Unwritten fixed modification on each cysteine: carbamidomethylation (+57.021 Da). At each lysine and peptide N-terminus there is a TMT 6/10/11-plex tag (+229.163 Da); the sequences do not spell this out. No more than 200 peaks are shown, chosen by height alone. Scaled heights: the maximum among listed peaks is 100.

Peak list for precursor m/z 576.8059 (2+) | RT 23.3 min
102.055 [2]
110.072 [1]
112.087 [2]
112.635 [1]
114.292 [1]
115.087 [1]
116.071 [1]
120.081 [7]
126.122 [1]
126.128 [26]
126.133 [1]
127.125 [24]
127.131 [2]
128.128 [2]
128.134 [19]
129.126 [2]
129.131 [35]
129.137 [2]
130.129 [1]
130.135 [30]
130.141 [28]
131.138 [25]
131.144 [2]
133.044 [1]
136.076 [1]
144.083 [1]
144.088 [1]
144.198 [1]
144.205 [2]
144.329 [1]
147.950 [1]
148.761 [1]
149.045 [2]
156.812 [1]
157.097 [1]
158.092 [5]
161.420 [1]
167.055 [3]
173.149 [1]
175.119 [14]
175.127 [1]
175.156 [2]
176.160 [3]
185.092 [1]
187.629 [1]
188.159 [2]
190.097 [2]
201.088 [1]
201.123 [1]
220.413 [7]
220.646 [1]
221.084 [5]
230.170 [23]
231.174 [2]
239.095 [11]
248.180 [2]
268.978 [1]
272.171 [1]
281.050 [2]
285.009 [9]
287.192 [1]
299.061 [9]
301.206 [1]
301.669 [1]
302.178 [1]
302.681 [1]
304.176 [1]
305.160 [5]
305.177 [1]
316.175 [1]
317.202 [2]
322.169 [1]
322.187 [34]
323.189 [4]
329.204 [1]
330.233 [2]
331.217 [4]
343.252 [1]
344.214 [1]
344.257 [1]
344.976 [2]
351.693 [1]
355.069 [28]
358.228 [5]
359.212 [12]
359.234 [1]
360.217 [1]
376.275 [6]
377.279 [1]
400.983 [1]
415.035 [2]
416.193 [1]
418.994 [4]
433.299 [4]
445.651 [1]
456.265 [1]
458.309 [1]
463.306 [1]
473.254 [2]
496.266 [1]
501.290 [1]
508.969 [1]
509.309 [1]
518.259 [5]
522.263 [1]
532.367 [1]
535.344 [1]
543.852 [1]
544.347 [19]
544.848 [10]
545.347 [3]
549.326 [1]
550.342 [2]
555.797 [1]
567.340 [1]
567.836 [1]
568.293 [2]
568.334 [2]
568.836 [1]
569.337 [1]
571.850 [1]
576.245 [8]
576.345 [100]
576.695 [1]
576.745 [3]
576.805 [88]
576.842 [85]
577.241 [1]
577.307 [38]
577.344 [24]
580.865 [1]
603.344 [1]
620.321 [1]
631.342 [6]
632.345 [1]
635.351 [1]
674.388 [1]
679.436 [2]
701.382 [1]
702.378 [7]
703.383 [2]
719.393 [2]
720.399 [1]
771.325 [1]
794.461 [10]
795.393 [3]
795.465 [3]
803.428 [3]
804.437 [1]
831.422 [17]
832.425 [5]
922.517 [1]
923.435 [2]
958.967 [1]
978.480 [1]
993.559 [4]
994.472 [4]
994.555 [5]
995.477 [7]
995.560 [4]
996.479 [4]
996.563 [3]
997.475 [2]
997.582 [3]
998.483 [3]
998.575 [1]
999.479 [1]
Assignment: QCIAEFR (99%)
Chemical formula: C47[13C]4H82N13[15N]O14S | Precursor mass error: +1.1 ppm | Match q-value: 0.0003 | Stretches of unproven order: none
Assigned peaks: {"576.81": "precursor++", "577.31": "precursor++ iso1", "129.13": "tag reporter", "322.19": "y2", "130.14": "tag reporter", "130.14": "tag reporter", "126.13": "tag reporter", "131.14": "tag reporter", "127.13": "tag reporter", "230.17": "whole tag", "128.13": "tag reporter", "831.42": "b5", "175.12": "y1", "120.08": "imm(F)", "702.38": "b4", "631.34": "b3", "158.09": "y1-NH3", "305.16": "y2-NH3", "832.43": "b5 iso1", "518.26": "b2", "358.23": "b1", "323.19": "y2 iso1", "803.43": "a5", "112.09": "imm(R-NH3)", "568.29": "precursor-NH3++", "102.06": "imm(E)", "330.23": "a1", "128.13": "tag reporter", "127.13": "tag reporter", "129.14": "tag reporter", "131.14": "tag reporter", "703.38": "b4 iso1", "231.17": "whole tag iso1", "129.13": "tag reporter", "522.26": "y4", "674.39": "a4", "603.34": "a3", "359.23": "b1 iso1", "635.35": "y5", "130.13": "tag reporter", "632.35": "b3 iso1", "804.44": "a5 iso1", "133.04": "imm(C(cam))", "304.18": "y2-H2O", "126.13": "tag reporter", "126.12": "tag reporter"}

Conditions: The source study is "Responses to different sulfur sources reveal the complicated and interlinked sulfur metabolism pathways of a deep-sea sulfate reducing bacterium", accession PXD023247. This sample is of Oceanidesulfovibrio marinus origin. Recorded for this sample: run type: fraction series; strain: CS1; material: cells. The digestion used trypsin. Spectra were acquired by HCD fragmentation; the instrument was Q Exactive Plus.